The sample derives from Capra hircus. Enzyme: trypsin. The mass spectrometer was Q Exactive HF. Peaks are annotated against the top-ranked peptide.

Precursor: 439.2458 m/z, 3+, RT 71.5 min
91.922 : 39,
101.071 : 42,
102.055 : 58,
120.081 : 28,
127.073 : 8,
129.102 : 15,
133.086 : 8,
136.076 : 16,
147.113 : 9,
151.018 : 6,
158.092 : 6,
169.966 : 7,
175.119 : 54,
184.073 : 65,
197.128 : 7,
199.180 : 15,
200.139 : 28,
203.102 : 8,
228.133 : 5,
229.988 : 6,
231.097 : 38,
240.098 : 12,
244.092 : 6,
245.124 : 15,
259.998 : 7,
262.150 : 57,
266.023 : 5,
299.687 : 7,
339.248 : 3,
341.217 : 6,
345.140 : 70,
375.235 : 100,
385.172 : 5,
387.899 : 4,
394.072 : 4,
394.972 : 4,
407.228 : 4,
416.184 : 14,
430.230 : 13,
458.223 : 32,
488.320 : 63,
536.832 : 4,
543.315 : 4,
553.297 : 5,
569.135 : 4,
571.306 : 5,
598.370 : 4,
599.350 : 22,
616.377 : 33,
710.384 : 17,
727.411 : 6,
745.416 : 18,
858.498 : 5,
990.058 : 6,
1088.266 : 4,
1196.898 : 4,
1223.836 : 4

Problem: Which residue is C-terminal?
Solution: R = arginine.

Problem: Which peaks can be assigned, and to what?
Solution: y1 +R 175.119 | y2 +S 262.150 | y3 +I 375.235 | y4 +L 488.320 | y5 +Q 616.377 | y6 +E 745.416 | y7 +L 858.498 | y9²⁺ +NL 543.315 | b2 +TE 231.097 | b3 +N 345.140 | b4 +L 458.223 | b5 +L 571.306 | y1-NH3 158.092 | y2-NH3 245.124 | y5-H2O 598.370 | y5-NH3 599.350 | y5-H2O²⁺ 299.687 | y6-H2O 727.411 | b5-H2O 553.297 | a2 203.102 | a4 430.230 | int NL-CO 200.139 | int NL 228.133 | int EN 244.092 | int NLL 341.217 | imm(Q) 101.071 | imm(E) 102.055

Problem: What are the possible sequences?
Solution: TENLLEQLISR, 0.99

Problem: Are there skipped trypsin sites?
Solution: None were missed.

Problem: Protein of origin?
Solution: Lipid-binding serum glycoprotein N-terminal domain-containing protein (LOC102170799, A0A452FIU2), residues 74 to 84; number of other genes with the same peptide: 2.

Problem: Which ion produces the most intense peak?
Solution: The peak at m/z 375.235 is the ion y3, which here means the last 3 residues (ISR), charge 1+.

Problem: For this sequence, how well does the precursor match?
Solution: The calculated m/z comes out at 439.2454, for an error of +0.9 ppm.